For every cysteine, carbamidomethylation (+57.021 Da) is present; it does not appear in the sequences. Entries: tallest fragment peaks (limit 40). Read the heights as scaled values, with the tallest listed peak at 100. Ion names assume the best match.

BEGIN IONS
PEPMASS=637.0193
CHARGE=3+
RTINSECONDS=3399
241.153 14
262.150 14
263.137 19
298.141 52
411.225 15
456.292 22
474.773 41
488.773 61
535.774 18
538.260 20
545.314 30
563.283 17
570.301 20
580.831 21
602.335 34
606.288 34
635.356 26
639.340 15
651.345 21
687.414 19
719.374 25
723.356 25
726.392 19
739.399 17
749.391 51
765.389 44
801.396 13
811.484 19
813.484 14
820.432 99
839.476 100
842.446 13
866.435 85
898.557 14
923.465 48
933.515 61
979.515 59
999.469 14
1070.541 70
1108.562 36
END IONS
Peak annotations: 749.39 y6; 820.43 y7 +A; 933.52 y8 +L; 726.39 b6; 839.48 b7 +L; 488.77 b8++ +H; 545.31 b9++ +L; 580.83 b10++ +A; 811.48 a7
Likeliest peptide: FDRPPLLHLAFQALDR
Probability correct: 0.90
Not ruled out: none found
Mods: none
Molecular formula: C89H137N25O22
Calculated mass: 1908.0370 Da
Bonds covered: 5 of 15
Precursor neutral mass: 1908.036 Da
Stretches of unproven order: F1-L6, F11-R16
Likely co-fragmented peptide: TVFGFLGECLK, 2+, precursor 635.83. Ions: 606.29 y5; 719.37 y6; 923.47 y8; 1070.54 y9

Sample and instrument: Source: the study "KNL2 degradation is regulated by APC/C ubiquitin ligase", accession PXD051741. The biological material was derived from Arabidopsis thaliana. For digestion, trypsin was used. Spectrometer: maXis.